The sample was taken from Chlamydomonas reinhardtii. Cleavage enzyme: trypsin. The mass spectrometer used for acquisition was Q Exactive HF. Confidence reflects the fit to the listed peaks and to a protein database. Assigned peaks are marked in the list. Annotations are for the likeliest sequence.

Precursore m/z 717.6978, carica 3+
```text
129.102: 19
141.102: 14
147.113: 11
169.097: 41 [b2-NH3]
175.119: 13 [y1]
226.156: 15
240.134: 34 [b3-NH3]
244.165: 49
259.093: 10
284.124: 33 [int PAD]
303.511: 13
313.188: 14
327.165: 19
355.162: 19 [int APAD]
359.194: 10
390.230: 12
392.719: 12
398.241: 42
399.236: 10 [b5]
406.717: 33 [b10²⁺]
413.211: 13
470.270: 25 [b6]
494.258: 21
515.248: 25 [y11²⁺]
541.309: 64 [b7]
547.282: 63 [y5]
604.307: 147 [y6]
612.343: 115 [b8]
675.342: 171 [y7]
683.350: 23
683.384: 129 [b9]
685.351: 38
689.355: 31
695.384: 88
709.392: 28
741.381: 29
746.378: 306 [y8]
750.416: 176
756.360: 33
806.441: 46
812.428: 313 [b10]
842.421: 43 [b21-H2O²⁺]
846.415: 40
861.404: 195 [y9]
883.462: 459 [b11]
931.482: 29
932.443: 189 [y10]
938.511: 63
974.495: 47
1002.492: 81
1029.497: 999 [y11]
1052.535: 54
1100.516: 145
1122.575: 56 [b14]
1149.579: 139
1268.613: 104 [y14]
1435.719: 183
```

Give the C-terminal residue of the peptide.
R (arginine).

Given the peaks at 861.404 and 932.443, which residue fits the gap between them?
Between the peaks lies a gap of 71.039, matching alanine (A), for which the residue mass is 71.037.

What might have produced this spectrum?
  KGAAAAAAAEAPAAPADAAGPSTSR [very strong]

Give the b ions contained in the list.
b5, b6, b7, b8, b9, b10, b11 and b14.

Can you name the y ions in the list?
y1, y5, y6, y7, y8, y9, y10, y11 and y14.

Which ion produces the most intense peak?
At m/z 1029.497 the ion is y11, which denotes the last 11 residues (PADAAGPSTSR), charge 1+.